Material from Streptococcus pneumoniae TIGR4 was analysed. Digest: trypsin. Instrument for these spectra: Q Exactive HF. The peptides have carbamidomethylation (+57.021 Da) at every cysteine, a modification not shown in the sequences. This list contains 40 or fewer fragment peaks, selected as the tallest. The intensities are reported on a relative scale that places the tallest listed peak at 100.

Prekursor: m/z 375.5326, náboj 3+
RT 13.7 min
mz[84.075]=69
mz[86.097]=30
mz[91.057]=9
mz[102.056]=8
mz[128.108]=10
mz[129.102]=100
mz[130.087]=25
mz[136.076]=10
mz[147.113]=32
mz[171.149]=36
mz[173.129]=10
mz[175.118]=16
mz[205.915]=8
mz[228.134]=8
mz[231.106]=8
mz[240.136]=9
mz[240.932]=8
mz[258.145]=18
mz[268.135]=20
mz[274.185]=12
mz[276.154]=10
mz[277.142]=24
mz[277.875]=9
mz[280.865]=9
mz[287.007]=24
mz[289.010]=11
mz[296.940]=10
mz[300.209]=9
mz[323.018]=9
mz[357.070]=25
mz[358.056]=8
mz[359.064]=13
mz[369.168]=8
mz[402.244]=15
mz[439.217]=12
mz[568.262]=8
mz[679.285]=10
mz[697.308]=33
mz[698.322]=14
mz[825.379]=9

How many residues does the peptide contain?
Number of residues: 9.

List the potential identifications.
VVTKEEYEK
Confidence: secure, 99%
Next best: n/a

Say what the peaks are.
y1 = 147.113, y2 = 276.154, y3 = 439.217, y4 = 568.262, y5 = 697.308, y1-H2O = 129.102, y1-NH3 = 130.087, y2-H2O = 258.145, y5-H2O = 679.285, a2 = 171.149, immonium E = 102.056, immonium Y = 136.076

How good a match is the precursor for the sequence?
Error in ppm: -0.1 (calculated m/z 375.5326).

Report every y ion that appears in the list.
y1, y2, y3, y4 and y5.

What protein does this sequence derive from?
Oligopeptide-binding protein AmiA (amiA, P18791), residues 626 to 634.

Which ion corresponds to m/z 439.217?
The m/z 439.217 peak is y3, meaning the last 3 residues (YEK), charge 1+.